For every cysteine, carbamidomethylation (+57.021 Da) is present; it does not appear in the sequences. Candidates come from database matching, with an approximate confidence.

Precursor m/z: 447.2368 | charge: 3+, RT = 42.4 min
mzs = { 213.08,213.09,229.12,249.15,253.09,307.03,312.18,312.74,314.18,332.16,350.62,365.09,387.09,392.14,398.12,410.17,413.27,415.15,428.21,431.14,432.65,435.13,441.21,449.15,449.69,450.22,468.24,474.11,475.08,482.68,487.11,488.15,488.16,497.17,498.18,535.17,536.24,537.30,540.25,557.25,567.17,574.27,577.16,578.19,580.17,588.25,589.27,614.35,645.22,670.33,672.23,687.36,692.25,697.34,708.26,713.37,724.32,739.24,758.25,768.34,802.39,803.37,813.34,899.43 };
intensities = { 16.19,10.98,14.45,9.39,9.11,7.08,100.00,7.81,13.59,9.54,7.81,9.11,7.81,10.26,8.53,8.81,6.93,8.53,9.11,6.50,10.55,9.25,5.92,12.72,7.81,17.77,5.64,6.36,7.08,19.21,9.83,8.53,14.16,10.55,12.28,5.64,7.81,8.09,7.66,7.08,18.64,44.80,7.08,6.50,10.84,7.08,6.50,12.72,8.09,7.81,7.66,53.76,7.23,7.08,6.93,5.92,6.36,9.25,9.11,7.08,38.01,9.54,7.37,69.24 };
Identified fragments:
312.18	y2+ +HR
574.27	y4+ +FD
687.36	y5+ +L
802.39	y6+ +D
899.43	y7+ +P
450.22	y7++
229.12	b2+ +LD
410.17	y3-NH3+
557.25	y4-NH3+
670.33	y5-NH3+
441.21	y7-H2O++
213.09	internal PD
Candidate peptides: {"LDLVPDLFDHR": 0.99}
Elemental formula: C61H94N16O18; Theoretical neutral mass: 1338.6932 Da; Precursor mass error: -3.5 ppm; Intensity explained: 45%; Backbone bonds with an ion: 6 of 10; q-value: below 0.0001

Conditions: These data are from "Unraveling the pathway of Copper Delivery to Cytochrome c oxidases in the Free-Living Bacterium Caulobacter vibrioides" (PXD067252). Species: Caulobacter vibrioides NA1000. Sample details: strain: NA1000; material: whole cells. Proteins were subjected to digestion with trypsin. Instrument of acquisition: timsTOF Pro.